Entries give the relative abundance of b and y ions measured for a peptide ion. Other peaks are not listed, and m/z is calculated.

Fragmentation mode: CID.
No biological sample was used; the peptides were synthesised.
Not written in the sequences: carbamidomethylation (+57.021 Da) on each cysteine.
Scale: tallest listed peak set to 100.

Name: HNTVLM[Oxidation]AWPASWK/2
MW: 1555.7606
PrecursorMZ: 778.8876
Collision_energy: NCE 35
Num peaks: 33
252.109 17 b2
333.192 9 y2
353.157 6 b3
387.700 1 y6(2+)
392.195 2 b7(2+)
420.224 19 y3
423.219 1 y7(2+)
452.225 8 b4
485.234 4 b8(2+)
491.261 8 y4
533.761 3 b9(2+)
553.279 3 y9(2+)
565.309 22 b5
569.279 5 b10(2+)
588.314 100 y5
612.795 6 b11(2+)
653.337 2 y11(2+)
705.835 3 b12(2+)
710.358 2 y12(2+)
712.345 13 b6
774.393 1 y6
783.382 5 b7
845.430 18 y7
969.461 62 b8
992.466 19 y8
1066.514 4 b9
1105.550 38 y9
1137.551 14 b10
1204.618 19 y10
1224.583 11 b11
1305.666 47 y11
1410.662 12 b12
1419.709 14 y12

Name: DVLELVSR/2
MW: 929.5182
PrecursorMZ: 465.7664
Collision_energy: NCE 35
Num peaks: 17
175.119 7 y1
215.103 38 b2
237.655 1 y4(2+)
262.151 27 y2
302.177 1 y5(2+)
328.187 21 b3
358.719 37 y6(2+)
361.219 32 y3
408.253 5 y7(2+)
457.229 9 b4
474.303 39 y4
570.313 21 b5
603.346 53 y5
669.382 23 b6
716.430 100 y6
756.414 7 b7
815.499 1 y7

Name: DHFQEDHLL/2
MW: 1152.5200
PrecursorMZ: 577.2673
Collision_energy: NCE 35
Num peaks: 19
245.186 8 y2
249.140 1 y4(2+)
253.093 38 b2
329.135 1 b5(2+)
377.690 1 y6(2+)
382.245 12 y3
400.162 18 b3
451.224 1 y7(2+)
455.178 100 b7(2+)
511.720 98 b8(2+)
519.754 29 y8(2+)
528.220 8 b4
626.314 7 y5
657.263 11 b5
754.373 14 y6
772.290 12 b6
901.441 43 y7
909.349 25 b7
1022.433 1 b8